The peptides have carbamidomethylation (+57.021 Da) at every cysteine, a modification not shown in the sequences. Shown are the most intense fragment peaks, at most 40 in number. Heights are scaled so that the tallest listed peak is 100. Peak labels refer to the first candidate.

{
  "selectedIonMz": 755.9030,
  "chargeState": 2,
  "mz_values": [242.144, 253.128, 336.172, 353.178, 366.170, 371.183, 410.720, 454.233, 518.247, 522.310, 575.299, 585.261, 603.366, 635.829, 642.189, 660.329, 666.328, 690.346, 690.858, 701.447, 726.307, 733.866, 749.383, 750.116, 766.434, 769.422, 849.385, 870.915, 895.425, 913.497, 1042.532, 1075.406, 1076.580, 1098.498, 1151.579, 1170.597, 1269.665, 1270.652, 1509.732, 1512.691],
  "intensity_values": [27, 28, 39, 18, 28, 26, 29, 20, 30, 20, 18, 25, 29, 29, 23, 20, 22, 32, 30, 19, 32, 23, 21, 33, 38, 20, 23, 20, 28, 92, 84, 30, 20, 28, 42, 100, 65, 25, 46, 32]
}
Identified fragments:
y4 522.310
y11-NH3 2+ 690.858
y6 766.434
y7 913.497
y8 1042.532
y9 1170.597
y10 1269.665
Leading candidate: LQVQEFMLSFLR
Confidence: very high
Modifications: none; Chemical formula: C70H111N17O18S; Precursor mass error: -6.6 ppm; Share of listed intensity explained: 33%; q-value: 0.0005; Protein: 1-phosphatidylinositol 4,5-bisphosphate phosphodiesterase gamma-1 (Plcg1, Q62077); Protein positions: 271-282; Taxon: Mus musculus

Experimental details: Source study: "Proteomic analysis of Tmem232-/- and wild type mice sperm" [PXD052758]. Sample from Mus musculus. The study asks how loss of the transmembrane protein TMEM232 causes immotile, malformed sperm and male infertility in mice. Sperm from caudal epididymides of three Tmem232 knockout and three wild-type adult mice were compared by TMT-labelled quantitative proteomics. Sample conditions: material: sperm from caudal epididymis; time: 8 weeks old; multiplexed genotypes: Tmem232 knockout and wild type. Enzyme: trypsin. The instrument was timsTOF Pro. These are deconvoluted peaks, so an ion of higher charge, the precursor included, can appear at its 1+ m/z.